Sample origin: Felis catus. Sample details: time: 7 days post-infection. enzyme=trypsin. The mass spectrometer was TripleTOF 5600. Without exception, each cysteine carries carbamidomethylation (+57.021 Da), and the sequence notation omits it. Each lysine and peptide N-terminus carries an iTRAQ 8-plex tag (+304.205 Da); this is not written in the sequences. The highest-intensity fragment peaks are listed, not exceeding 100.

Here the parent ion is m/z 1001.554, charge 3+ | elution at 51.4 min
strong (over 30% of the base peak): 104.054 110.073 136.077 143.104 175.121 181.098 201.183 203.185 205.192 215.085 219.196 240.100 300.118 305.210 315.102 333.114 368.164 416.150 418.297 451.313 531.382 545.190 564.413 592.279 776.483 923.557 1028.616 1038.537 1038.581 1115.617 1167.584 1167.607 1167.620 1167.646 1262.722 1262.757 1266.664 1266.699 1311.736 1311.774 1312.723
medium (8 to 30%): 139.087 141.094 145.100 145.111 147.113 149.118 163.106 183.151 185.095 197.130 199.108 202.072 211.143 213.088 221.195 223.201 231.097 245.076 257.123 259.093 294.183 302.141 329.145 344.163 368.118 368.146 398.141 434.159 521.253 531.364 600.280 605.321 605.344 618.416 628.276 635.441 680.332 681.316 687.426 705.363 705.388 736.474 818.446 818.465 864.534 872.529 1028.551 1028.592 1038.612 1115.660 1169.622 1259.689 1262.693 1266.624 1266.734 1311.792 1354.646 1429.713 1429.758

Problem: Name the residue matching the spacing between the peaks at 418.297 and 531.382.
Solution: With a residue mass of 113.084, leucine or isoleucine (L/I) matches the gap of 113.085.

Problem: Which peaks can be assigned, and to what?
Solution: 451.313 [y1 +K]; 564.413 [y2 +I]; 635.441 [y3 +A]; 736.474 [y4 +T]; 864.534 [y5 +Q]; 1262.722 [y9]; 418.297 [b1 +L]; 531.382 [b2 +L]; 618.416 [b3 +S]; 776.483 [b5 +SA]; 923.557 [b6 +F]; 1038.581 [b7 +D]; 1167.620 [b8 +E]; 1266.699 [b9 +V]; 1429.758 [b10 +Y]; 687.426 [b4-H2O]; 300.118 [int(PSD)]; 136.077 [Imm-Y]

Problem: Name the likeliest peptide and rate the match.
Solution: LLSSAFDEVYPTLPSDVQTAIK (confidence 0.99)

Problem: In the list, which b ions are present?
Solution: b1, b2, b3, b5, b6, b7, b8, b9 and b10.

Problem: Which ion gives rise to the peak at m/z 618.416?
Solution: m/z: 618.416 | Ion: b3 | Description: the first 3 residues (LLS), charge 1+